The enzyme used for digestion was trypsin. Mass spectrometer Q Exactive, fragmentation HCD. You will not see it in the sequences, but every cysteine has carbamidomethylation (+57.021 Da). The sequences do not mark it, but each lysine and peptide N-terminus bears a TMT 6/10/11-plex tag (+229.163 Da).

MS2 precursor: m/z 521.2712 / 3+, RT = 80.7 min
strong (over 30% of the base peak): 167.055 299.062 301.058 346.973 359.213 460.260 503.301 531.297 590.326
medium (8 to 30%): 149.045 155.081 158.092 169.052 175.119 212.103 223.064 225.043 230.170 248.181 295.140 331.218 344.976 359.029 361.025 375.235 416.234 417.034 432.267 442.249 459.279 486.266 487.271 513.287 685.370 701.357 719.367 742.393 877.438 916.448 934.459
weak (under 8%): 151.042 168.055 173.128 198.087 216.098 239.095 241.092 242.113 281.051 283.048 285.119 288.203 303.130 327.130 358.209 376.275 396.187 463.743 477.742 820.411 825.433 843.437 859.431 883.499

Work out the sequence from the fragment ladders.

The precursor has m/z 521.2712 and charge 3+, which gives a neutral mass of 1560.792 Da.

The y series is read from the C-terminus and starts from water plus a proton (19.018):
y1 175.119: +156.101 = R
y2 288.203: +113.084 = L/I
y3 375.235: +87.032 = S
y5 590.326: +215.091 = possibly N + T, or Q + S
y6 719.367: +129.041 = E
y7 820.411: +101.044 = T
y8 877.438: +57.027 = G
y9 934.459: +57.021 = G
The last y ion falls 627.34 short of MH+, which corresponds to an unresolved gap

Starting from a proton (1.007), the b series reads from the N-terminus:
b1 359.213: +358.206 = E with the terminal +229.16
b2 460.260: +101.047 = T
b3 531.297: +71.037 = A
b5 685.370: +154.073 = possibly G + P
b6 742.393: +57.023 = G
b7 843.437: +101.044 = T

The complement of y 934.459 lies 97.05 from b 531.297: P

Putting the steps together: ETAPGGTE<215.091>SLR. This is not a full sequence. Read L as L or I.

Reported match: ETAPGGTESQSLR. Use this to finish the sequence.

The gap of 215.091 is SQ, calculated 215.091.
The peptide's calculated mass is 1560.795 Da.

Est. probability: 99%
Annotation: b3 531.297 | b2 460.260 | y5 590.326 | b1 359.213 | y6 719.367 | tag ion 230.170 | y1 175.119 | y9 934.459 | y9-H2O 916.448 | y3 375.235 | a2 432.267 | b5 685.370 | b2-H2O 442.249 | b6 742.393 | PG internal 155.081 | b3-H2O 513.287 | y1-NH3 158.092 | PGG internal 212.103 | y8 877.438 | y6-H2O 701.357 | y4-NH3 486.266 | a1 331.218 | SQ internal 216.098 | y3-NH3 358.209 | y2 288.203 | b7 843.437 | SQS internal 303.130 | y8-H2O 859.431 | y7 820.411 | SQ-H2O internal 198.087 | b7-H2O 825.433 | SQS-H2O internal 285.119